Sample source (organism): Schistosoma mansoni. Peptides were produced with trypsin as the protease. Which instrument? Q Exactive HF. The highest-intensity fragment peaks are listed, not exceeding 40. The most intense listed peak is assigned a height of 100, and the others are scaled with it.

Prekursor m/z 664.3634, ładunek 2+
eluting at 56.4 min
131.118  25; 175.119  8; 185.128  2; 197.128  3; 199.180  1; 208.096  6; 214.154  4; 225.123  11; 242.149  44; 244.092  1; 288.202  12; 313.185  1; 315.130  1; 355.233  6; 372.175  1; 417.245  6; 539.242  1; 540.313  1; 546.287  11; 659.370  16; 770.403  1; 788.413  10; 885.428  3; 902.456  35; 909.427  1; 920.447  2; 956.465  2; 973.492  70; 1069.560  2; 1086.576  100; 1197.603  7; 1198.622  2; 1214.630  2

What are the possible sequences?
LQLANEIEEIR
Confidence: 99%

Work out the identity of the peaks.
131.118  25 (unknown); 175.119  8 (y1); 185.128  2 (internal-LA); 197.128  3 (unknown); 199.180  1 (unknown); 208.096  6 (unknown); 214.154  4 (a2); 225.123  11 (b2-NH3); 242.149  44 (b2); 244.092  1 (internal-NE); 288.202  12 (y2); 313.185  1 (internal-QLA); 315.130  1 (internal-ANE); 355.233  6 (b3); 372.175  1 (internal-EIE); 417.245  6 (y3); 539.242  1 (unknown); 540.313  1 (b5); 546.287  11 (y4); 659.370  16 (y5); 770.403  1 (y6-H2O); 788.413  10 (y6); 885.428  3 (y7-NH3); 902.456  35 (y7); 909.427  1 (unknown); 920.447  2 (unknown); 956.465  2 (y8-NH3); 973.492  70 (y8); 1069.560  2 (y9-NH3); 1086.576  100 (y9); 1197.603  7 (y10-NH3); 1198.622  2 (unknown); 1214.630  2 (y10)

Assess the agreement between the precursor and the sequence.
With a calculated m/z of 664.3644, the error comes to -1.6 ppm.

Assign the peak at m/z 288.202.
You are looking at y2 at m/z 288.202, which corresponds to the last 2 residues (IR), charge 1+.

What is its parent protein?
Paramyosin (P06198), residues 596 to 606 (shared; other genes: 1).